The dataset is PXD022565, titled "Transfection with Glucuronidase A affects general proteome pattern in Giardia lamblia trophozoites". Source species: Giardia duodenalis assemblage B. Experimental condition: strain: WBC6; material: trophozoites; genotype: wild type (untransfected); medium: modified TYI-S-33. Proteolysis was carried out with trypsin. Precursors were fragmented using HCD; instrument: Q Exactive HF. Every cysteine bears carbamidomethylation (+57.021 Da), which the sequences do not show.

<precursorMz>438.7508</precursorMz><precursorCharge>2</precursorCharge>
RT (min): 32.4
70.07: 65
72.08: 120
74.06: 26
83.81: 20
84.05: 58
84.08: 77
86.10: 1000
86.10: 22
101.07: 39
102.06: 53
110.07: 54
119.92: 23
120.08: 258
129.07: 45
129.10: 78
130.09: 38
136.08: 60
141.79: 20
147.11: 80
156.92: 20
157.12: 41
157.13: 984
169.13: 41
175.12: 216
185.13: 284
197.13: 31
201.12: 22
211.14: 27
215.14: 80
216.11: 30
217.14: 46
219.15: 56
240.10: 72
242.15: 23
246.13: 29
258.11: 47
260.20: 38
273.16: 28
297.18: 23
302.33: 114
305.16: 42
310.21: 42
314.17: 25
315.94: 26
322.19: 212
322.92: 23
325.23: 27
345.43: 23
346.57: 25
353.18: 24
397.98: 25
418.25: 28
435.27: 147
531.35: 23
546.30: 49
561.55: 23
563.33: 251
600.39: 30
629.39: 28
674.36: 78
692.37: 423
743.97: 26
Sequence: ALEQIFR
Certainty: near certain, 99%
Close rivals: nothing close
PTMs: none | Formula: C40H65N11O11 | Calculated monoisotopic mass: 875.4865 Da | Precursor error: +0.6 ppm | Explained intensity: 72% | Backbone bonds with an ion: 5 of 6 | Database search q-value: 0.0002 | Protein's organism: Giardia duodenalis | Order not shown by the fragments: A1-L2
Identified fragments:
84.05,Imm-E-H2O
86.10,Imm-L/I
101.07,Imm-Q
102.06,Imm-E
120.08,Imm-F
157.13,a2+
175.12,y1+
185.13,b2+
240.10,int(EQ-H2O)
242.15,int(QI)
258.11,int(EQ)
305.16,y2-NH3+
314.17,b3+
322.19,y2+
418.25,y3-NH3+
435.27,y3+
546.30,y4-NH3+
563.33,y4+
674.36,y5-H2O+
692.37,y5+